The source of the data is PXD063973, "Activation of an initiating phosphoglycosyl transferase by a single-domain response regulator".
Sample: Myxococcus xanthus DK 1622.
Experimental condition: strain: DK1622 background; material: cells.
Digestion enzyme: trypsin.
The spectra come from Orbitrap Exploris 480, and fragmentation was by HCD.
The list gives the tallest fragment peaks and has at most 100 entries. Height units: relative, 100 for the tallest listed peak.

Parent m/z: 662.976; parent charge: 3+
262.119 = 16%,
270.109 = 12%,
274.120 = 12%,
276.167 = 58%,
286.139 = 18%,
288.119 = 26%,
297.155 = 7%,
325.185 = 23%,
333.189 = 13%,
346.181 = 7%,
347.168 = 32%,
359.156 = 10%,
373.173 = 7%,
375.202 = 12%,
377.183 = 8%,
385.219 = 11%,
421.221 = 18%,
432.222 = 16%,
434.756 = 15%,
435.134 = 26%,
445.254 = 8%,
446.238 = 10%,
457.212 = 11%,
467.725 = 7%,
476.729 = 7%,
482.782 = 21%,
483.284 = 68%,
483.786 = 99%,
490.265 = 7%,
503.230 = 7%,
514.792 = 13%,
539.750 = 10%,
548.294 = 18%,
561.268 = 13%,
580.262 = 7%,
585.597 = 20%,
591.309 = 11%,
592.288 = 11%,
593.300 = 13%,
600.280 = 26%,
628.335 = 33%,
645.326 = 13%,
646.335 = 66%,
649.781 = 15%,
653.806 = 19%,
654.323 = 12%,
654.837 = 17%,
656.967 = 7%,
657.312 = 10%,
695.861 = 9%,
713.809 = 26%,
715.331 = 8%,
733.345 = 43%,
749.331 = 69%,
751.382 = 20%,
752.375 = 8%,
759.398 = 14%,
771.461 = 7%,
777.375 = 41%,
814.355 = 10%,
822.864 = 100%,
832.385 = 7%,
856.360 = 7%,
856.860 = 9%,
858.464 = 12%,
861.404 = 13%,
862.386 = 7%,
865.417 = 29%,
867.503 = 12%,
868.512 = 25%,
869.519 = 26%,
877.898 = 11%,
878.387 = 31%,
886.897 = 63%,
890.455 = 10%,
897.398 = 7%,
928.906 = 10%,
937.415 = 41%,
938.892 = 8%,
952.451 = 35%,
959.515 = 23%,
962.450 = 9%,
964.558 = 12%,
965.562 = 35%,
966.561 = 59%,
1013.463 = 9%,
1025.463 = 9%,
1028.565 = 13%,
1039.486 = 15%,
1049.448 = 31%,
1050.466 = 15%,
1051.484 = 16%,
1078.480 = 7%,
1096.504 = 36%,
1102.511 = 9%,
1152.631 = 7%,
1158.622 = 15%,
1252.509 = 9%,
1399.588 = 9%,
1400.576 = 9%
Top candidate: ITQFAQDAQTQATEADAR and a sodium ion in place of a proton (+21.982 Da), position not fixed by the fragments [fairly high, 90%]
Protein match: Adventurous-gliding motility protein Z (aglZ, Q1D823); Protein's organism: Myxococcus xanthus
Explained peaks:
325.185 b3-H2O
347.168 int(QFA)
373.173 int(ATEA)
377.183 int(TQF)
432.222 y4
490.265 b4
649.781 y12++
656.967 prec-H2O+++
713.809 y13++
715.331 y7-H2O
733.345 y7
749.331 y14++
814.355 y15-NH3++
822.864 y15++
861.404 y8
878.387 y16-NH3++
886.897 y16++
897.398 b8
928.906 y17-NH3++
937.415 y17++
962.450 y9
1025.463 b9